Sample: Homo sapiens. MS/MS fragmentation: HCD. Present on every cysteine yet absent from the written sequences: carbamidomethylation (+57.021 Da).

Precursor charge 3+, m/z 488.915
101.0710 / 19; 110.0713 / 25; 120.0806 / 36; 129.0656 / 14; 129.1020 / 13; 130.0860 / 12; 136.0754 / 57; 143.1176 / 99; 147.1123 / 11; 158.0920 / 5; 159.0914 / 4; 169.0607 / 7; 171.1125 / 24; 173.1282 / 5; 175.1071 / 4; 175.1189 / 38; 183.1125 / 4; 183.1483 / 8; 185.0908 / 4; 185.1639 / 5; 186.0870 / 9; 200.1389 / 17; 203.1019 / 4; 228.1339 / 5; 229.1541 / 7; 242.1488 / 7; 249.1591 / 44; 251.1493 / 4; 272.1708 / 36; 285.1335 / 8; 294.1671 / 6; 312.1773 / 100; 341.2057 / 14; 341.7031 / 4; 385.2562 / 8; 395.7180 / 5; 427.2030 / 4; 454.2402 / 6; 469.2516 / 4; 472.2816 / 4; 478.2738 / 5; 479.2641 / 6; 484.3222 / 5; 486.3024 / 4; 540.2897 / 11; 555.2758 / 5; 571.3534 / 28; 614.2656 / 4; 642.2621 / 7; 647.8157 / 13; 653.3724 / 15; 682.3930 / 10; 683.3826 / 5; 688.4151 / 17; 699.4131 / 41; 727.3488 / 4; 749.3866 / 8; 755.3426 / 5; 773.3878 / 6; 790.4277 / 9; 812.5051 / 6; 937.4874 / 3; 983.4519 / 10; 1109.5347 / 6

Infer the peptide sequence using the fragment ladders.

The neutral mass of the precursor (m/z 488.915, 3+) is 1463.723 Da.

The y series goes from the C-terminus, and its starting value is water plus a proton (19.018):
y1 175.1189: +156.1011 = R
y2 312.1773: +137.0584 = H
y3 427.2030: +115.0257 = D
y4 540.2897: +113.0867 = L/I
y5 653.3724: +113.0827 = L/I
y6 790.4277: +137.0553 = H
y7 937.4874: +147.0597 = F
y9 1109.5347: +172.0473 = a gap that could be D + G
Whole peptide (MH+) minus the last y ion: 355.20 = an unresolved gap

Reading the b ions from the N-terminus, with a proton (1.007) as the start:
b2 171.1125: +170.1052 = a gap that could be A + V, or G + L/I
b3 228.1339: +57.0214 = G

b 228.1339 plus y 1109.5347 differs from the neutral mass plus two protons by 128.07 = Q

Sequence with mass gaps: [170.1052 Da]GQ[172.0473 Da]FHLLDHR. Read L as L or I.

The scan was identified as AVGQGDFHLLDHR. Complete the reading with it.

170.1052 = AV (calculated 170.106)
172.0473 = GD (calculated 172.048)
Calculated mass 1463.727 Da; observed 1463.723 Da.

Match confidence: 99%
What each peak is: 101.0710 (imm. Q), 110.0713 (imm. H), 120.0806 (imm. F), 143.1176 (a2), 158.0920 (y1-NH3), 171.1125 (b2), 175.1189 (y1), 186.0870 (internal-GQ), 200.1389 (a3), 228.1339 (b3), 251.1493 (internal-HL), 285.1335 (internal-FH), 294.1671 (y2-H2O), 312.1773 (y2), 395.7180 (y6++), 427.2030 (y3), 469.2516 (y7++), 540.2897 (y4), 555.2758 (y9++), 647.8157 (y11++), 653.3724 (y5), 790.4277 (y6), 937.4874 (y7), 1109.5347 (y9)